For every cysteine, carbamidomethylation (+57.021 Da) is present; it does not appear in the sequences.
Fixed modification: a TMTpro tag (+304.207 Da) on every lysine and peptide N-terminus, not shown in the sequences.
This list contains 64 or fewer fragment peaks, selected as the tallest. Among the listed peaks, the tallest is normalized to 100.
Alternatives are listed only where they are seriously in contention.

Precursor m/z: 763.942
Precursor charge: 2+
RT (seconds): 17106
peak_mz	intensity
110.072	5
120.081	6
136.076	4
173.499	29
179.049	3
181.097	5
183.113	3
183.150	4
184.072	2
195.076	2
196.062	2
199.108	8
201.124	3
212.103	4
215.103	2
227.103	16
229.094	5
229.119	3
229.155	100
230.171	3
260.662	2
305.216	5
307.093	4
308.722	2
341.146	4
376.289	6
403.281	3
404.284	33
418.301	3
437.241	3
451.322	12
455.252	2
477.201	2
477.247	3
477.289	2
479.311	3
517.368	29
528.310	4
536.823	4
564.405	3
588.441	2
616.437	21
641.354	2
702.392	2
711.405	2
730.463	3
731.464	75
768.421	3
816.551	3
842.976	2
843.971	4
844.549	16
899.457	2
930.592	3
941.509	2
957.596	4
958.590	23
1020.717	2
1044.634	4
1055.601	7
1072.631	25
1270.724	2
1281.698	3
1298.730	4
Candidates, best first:
- VLVDINNPEPL	confident
PTMs: only the fixed ones
Molecular formula: C63[13C]7H116N14[15N]2O21
Explained intensity: 73%
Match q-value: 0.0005
Protein's organism: Mus musculus
Precursor neutral mass: 1525.869 Da
Cleavage: one end was not made by the enzyme
Order taken from the database: P8-E9, P10-L11
Ion assignments: 199.108 [int PE-CO], 201.124 [int DI-CO], 212.103 [int NP], 215.103 [int VD], 227.103 [int PE], 229.094 [int NN], 229.119 [int DI], 229.155 [y2], 305.216 [tag ion], 341.146 [int NPE], 376.289 [a1], 404.284 [b1], 437.241 [y4-H2O], 455.252 [y4], 517.368 [b2], 588.441 [a3], 616.437 [b3], 731.464 [b4], 816.551 [a5], 844.549 [b5], 930.592 [a6], 958.590 [b6], 1044.634 [a7], 1055.601 [b7-NH3], 1072.631 [b7], 1281.698 [b9-NH3], 1298.730 [b9]

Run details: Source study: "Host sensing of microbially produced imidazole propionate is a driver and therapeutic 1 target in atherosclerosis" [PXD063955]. The sample was sourced from Mus musculus. The digesting enzyme was trypsin. Measured on Orbitrap Fusion (HCD).